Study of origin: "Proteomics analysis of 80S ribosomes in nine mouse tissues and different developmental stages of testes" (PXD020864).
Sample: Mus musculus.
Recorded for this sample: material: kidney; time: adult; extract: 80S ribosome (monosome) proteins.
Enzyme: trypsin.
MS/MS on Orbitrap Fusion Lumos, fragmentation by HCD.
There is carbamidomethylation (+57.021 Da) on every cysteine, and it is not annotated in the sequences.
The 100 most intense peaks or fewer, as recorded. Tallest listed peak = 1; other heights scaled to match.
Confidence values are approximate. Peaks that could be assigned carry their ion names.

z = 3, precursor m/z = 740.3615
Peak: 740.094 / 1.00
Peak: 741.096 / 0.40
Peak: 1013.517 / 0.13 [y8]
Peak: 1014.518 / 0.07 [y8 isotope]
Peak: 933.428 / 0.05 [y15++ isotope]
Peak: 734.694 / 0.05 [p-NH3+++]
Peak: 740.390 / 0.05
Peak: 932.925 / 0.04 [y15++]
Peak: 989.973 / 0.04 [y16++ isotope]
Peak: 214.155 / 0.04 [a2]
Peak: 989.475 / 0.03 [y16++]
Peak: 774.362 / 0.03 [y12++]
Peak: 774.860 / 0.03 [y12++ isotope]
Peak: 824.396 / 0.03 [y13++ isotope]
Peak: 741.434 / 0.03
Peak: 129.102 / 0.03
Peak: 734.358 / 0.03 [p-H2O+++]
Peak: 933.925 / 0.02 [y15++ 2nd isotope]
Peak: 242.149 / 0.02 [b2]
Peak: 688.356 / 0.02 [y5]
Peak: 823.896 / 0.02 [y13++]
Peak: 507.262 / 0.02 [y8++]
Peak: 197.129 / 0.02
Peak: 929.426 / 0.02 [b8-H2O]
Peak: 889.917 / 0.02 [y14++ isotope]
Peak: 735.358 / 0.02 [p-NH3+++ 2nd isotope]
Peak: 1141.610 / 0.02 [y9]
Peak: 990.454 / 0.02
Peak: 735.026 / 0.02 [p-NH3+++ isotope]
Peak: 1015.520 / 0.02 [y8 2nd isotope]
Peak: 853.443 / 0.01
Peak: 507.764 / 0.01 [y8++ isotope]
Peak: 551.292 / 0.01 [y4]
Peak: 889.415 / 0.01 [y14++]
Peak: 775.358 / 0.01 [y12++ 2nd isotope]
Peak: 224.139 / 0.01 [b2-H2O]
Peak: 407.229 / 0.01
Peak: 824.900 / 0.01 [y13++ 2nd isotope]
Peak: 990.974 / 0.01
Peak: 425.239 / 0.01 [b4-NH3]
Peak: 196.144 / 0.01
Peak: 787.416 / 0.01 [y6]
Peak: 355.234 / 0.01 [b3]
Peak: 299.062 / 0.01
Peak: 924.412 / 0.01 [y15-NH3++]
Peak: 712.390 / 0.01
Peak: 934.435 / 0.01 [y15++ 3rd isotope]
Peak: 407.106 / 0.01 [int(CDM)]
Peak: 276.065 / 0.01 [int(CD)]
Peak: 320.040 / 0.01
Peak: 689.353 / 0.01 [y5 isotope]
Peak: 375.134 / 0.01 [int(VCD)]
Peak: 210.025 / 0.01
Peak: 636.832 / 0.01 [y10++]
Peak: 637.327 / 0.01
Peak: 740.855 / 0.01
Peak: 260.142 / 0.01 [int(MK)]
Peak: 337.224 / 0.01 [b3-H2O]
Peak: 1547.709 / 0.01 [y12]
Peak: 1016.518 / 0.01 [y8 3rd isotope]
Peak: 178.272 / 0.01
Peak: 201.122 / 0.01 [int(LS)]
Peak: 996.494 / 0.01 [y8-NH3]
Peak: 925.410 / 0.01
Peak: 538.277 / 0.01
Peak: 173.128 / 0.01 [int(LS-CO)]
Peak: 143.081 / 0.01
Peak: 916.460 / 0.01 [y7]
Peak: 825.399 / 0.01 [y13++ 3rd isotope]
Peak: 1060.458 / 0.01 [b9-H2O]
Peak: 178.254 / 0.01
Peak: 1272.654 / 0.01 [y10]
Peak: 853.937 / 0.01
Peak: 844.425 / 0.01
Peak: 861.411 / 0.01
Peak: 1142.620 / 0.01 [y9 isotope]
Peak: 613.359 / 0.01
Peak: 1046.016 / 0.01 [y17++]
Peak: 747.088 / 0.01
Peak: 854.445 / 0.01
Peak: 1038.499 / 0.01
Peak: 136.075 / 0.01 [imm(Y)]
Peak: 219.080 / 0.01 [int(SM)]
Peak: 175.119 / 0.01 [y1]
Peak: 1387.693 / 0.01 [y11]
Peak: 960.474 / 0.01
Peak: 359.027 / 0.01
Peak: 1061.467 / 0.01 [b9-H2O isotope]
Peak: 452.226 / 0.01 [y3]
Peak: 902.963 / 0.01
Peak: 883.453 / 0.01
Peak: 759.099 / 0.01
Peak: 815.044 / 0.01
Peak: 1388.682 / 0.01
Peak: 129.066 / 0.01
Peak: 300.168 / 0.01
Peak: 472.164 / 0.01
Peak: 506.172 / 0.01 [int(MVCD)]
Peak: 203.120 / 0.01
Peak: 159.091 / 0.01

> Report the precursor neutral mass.
2218.063 Da, i.e. (m/z − 1.00728) × 3.

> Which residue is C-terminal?
Arginine (R)

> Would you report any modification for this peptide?
No, there is none to report.

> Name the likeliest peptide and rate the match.
QLLSMVCDMKPEVHVNYR - 99%